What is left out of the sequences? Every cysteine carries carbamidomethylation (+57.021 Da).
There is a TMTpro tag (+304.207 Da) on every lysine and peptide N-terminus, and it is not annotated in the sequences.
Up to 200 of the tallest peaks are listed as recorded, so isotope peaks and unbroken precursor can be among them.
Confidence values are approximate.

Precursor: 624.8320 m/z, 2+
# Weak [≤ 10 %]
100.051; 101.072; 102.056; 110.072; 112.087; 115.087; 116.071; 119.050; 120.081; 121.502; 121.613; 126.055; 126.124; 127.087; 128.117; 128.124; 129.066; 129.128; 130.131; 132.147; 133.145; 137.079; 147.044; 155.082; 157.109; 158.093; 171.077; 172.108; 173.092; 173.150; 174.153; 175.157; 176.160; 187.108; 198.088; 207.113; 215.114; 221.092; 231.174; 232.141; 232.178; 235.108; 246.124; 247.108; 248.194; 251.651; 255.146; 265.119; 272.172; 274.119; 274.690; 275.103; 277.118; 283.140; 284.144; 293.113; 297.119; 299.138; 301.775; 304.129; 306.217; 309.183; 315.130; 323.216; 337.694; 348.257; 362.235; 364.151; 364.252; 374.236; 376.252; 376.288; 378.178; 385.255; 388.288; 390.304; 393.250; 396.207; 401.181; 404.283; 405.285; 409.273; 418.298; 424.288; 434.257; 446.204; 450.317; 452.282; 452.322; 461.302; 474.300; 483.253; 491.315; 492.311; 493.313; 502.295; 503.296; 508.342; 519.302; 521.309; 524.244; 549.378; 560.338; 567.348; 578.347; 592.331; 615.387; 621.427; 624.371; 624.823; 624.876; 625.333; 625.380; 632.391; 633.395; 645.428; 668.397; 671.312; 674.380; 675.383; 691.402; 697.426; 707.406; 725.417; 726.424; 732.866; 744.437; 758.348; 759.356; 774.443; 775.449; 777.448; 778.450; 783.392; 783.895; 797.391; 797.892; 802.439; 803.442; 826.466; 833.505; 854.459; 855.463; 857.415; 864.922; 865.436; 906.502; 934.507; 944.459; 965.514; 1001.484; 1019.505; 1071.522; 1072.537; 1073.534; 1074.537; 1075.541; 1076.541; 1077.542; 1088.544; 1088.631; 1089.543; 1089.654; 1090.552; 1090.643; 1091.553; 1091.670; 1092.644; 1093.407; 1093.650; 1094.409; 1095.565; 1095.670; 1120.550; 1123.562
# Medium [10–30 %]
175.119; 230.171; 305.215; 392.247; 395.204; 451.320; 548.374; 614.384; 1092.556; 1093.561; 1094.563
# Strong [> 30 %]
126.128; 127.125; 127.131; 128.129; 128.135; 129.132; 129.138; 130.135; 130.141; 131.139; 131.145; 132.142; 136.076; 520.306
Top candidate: SVSFEYGR
Estimated probability: 99%
Modified residues: only the fixed ones | Chemical formula: C50[13C]7H86N12[15N]2O17 | Cleavages seen: 7 of 7 | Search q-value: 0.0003 | Neutral mass: 1247.649 Da | Residues the ladder does not order: none
Peak labels:
y1: 175.119
y2: 232.141
y3: 395.204
y4: 524.244
y5: 671.312
y6: 758.348
y7: 857.415
b1: 392.247
b2: 491.315
b3: 578.347
b4: 725.417
b5: 854.459
b7: 1074.537
y1-H2O: 157.109
y1-NH3: 158.093
y2-NH3: 215.114
y3-NH3: 378.178
b3-H2O: 560.338
b4-H2O: 707.406
a1: 364.252
a4: 697.426
a5: 826.466
internal SFE: 364.151
imm E: 102.056
imm R-NH3: 112.087
imm F: 120.081
imm Y: 136.076
cleaved tag: 305.215
reporter ion: 126.124
reporter ion: 126.128
reporter ion: 127.125
reporter ion: 127.131
reporter ion: 128.124
reporter ion: 128.129
reporter ion: 128.135
reporter ion: 129.128
reporter ion: 129.132
reporter ion: 129.138
reporter ion: 130.131
reporter ion: 130.135
reporter ion: 130.141
reporter ion: 131.139
reporter ion: 131.145
reporter ion: 132.142
reporter ion: 132.147
reporter ion: 133.145
imm Y+i: 137.079
cleaved tag+i: 306.217
b1+i: 393.250
y3+i: 396.207
b4+i: 726.424
y6+i: 759.356
b5+i: 855.463
b7+i: 1075.541
b7+2i: 1076.541
b7+3i: 1077.542

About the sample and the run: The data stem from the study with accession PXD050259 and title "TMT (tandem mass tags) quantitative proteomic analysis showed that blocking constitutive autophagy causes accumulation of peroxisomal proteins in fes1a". Sample from Arabidopsis thaliana. The sample: material: seedlings; medium: MS solid medium. The peptides come from proteins digested with trypsin. Fragmentation: HCD; instrument: Q Exactive HF.